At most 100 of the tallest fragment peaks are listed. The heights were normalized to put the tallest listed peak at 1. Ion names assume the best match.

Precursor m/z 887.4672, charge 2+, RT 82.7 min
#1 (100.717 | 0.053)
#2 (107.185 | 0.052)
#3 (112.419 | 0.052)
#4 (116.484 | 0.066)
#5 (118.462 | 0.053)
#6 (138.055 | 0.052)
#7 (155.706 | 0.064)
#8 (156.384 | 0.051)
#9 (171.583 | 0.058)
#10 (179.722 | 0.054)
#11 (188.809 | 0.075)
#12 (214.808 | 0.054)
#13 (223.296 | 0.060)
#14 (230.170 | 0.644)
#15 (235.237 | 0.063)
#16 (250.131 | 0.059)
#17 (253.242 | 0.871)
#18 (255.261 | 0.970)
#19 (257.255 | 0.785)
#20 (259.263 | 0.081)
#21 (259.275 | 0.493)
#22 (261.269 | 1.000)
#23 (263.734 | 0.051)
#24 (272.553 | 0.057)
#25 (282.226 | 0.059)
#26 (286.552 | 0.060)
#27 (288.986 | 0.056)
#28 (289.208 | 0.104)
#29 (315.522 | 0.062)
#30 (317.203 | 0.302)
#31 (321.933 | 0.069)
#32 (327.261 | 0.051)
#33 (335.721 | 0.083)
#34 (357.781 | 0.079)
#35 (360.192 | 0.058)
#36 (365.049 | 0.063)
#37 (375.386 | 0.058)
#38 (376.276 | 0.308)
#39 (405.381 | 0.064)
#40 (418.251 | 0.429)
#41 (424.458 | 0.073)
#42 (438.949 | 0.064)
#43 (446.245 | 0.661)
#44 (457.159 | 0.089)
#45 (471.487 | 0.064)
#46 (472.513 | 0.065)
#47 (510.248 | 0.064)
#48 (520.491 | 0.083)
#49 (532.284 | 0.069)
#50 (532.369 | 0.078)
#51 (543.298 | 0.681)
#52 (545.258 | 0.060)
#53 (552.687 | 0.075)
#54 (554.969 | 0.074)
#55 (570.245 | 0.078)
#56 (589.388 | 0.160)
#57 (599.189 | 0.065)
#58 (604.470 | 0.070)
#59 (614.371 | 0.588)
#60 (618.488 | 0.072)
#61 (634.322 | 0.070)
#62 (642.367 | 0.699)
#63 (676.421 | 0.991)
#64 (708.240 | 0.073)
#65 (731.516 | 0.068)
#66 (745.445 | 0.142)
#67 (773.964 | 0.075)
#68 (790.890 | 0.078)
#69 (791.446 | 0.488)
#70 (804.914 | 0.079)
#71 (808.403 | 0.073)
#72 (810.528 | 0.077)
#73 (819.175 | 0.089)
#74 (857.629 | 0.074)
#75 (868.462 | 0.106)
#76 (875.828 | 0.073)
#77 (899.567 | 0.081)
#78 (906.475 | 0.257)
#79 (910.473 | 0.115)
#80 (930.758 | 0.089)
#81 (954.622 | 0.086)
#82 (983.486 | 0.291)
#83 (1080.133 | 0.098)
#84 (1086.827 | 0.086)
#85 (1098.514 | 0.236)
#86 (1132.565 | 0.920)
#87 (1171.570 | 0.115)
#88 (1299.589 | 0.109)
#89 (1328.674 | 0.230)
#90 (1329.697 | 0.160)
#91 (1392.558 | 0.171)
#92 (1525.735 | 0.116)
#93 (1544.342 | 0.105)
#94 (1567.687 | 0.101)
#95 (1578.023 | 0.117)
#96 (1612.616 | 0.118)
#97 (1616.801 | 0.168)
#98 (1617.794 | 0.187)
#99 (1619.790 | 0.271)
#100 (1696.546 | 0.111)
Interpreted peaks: 230.170 tag ion; 289.208 a1; 317.203 b1; 376.276 y1; 418.251 a2; 446.245 b2; 457.159 internal-PEDN(+0.98); 532.369 y3; 543.298 b3; 589.388 y4; 614.371 a4; 642.367 b4; 676.421 y5; 791.446 y6; 868.462 b6; 906.475 y7; 983.486 b7; 1098.514 b8; 1132.565 y9; 1299.589 b11
Top candidate: (+229.16)-SEPVPEDN(+0.98)SGGVK(+229.16), probability 0.99
Formula: C70[13C]8H126N16[15N]2O28
Calculated monoisotopic mass: 1772.9198 Da
Intensity explained: 44%
Bonds covered: 11 of 12
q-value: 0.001
Protein match: Protein disulfide-isomerase (MGAL_10B041861, A0A8B6G1S8)
Protein's organism: Mytilus galloprovincialis
Observed mass: 1772.920 Da

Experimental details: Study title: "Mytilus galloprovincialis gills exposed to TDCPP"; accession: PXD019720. Sampled organism(s): Mytilus galloprovincialis. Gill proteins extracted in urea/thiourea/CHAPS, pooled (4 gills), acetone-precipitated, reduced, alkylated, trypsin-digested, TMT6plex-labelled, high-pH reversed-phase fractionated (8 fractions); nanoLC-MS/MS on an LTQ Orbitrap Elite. Recorded for this sample: run type: fraction series; material: gills; mixed conditions: control, solvent control (acetone) and TDCPP 10 µg/L at 7 and 28 days; extract: high pH reversed-phase peptide fraction; fraction: fraction 1. Digestion was done with trypsin. Run on LTQ Orbitrap Elite.